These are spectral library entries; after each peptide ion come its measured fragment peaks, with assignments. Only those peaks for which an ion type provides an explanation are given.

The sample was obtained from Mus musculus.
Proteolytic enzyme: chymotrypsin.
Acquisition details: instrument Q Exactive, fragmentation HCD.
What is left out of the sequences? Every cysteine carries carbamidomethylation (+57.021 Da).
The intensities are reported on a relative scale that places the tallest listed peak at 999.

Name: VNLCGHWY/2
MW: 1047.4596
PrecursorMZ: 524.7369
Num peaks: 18
136.075 241 immonium Y
159.091 215 immonium W
182.081 90 y1
186.123 227 a2
197.092 324 b2-NH3
214.119 999 b2
327.202 295 b3
355.121 350 int(CGH)
368.159 180 y2
381.168 189 int(GHW)
468.204 348 int(LCGH)
505.220 285 y3
541.199 232 int(CGHW)
562.243 344 y4
722.272 636 y5
835.356 668 y6
932.376 268 y7-NH3
949.396 404 y7
Match probability: 0.99

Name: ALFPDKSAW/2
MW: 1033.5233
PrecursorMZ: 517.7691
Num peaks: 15
157.133 619 a2
185.128 420 b2
205.097 164 y1
213.086 38 int(PD)
244.127 24 int(DK)
341.182 264 int(PDK)
352.174 447 y6++
425.709 139 y7++
428.215 134 int(PDKS)
488.250 66 int(FPDK)
491.262 93 y4
499.251 253 int(PDKSA)
606.288 154 y5
703.340 999 y6
850.410 247 y7
Match probability: 0.99